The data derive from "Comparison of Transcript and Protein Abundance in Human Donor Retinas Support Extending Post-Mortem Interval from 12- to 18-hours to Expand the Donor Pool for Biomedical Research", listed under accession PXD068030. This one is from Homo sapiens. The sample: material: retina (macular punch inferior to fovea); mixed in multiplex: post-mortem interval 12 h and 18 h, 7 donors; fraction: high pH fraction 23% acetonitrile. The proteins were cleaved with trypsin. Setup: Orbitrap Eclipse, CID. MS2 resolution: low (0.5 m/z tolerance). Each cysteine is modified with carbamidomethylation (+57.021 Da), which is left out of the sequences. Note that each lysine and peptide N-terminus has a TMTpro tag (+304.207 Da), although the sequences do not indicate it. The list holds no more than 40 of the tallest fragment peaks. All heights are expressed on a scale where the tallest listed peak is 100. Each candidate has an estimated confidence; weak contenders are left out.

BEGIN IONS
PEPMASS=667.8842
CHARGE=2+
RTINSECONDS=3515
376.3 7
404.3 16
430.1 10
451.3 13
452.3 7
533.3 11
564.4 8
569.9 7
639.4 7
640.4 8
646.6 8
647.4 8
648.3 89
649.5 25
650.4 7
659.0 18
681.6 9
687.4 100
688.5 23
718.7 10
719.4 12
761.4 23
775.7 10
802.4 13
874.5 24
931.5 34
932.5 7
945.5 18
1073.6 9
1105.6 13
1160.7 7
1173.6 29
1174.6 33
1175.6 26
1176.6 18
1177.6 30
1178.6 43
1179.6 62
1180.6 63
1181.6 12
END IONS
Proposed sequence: VEDLLAQSR
Confidence: almost certain, 99%
Next best: nothing close
PTMs: only the fixed ones | Calculated monoisotopic mass: 1333.7526 Da | Matched intensity: 48% | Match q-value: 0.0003 | From protein: Rootletin (CROCC, Q5TZA2) | Protein positions: 93-101 | Protein's organism: Homo sapiens
Labelled peaks: y6 at 687.4; y7 at 802.4; y8 at 931.5; b1 at 404.3; b2 at 533.3; b3 at 648.3; b4 at 761.4; b5 at 874.5; b6 at 945.5; b7 at 1073.6; b8 at 1160.7; a1 at 376.3; precursor-H2O 2+ at 659.0; b3 M+1 at 649.5; y6 M+1 at 688.5; y8 M+1 at 932.5